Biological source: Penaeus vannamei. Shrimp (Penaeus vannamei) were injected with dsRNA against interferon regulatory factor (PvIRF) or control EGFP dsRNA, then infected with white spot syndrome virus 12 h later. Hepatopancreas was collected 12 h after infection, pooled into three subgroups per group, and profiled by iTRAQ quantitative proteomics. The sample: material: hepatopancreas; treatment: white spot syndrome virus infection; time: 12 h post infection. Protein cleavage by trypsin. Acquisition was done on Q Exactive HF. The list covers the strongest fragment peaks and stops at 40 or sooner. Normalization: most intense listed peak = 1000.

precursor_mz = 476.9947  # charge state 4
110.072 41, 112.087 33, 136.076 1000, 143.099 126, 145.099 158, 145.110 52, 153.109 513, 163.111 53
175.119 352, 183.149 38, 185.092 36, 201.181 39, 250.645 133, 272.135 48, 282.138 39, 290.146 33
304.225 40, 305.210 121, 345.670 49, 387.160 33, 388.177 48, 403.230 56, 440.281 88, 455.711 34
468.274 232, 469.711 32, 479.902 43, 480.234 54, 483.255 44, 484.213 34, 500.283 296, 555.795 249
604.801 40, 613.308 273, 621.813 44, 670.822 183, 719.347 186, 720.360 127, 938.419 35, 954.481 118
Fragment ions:
- Imm-H, 110.072
- Imm-R-NH3, 112.087
- Imm-Y, 136.076
- y1, 175.119
- y4 2+, 250.645
- y2-H2O, 272.135
- y2, 290.146
- int DN[Deamidated]R, 387.160
- y3, 403.230
- a1, 440.281
- b1, 468.274
- y12 3+, 479.902
- y12 3+ iso1, 480.234
- y4-NH3, 483.255
- int PDN[Deamidated]R, 484.213
- y4, 500.283
- y9 2+, 555.795
- y10 2+, 613.308
- b8 2+, 621.813
- y11 2+, 670.822
- y12 2+, 719.347
- y8, 954.481
Assignment: [iTRAQ8plex]-YPDN[Deamidated]RPHGYPLDR
Estimated probability: 0.99
Share of listed intensity explained: 69% | Cleavages seen: 10 of 12 | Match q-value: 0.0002 | Precursor neutral mass: 1903.950 Da